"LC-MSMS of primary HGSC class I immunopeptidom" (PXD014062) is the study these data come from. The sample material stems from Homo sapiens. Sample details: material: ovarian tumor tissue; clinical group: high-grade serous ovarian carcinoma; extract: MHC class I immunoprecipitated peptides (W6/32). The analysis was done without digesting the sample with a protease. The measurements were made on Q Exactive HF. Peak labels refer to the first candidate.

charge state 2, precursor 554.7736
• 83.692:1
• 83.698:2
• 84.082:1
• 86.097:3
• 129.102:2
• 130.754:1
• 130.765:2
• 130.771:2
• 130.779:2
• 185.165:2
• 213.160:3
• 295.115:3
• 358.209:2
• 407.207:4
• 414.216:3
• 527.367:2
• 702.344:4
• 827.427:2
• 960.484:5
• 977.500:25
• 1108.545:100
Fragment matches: y3 at 407.207, b6 at 702.344, precursor at 1108.545, imm L/I at 86.097
Sequence: SRSELETRM, 60%
Neutral mass: 1107.533 Da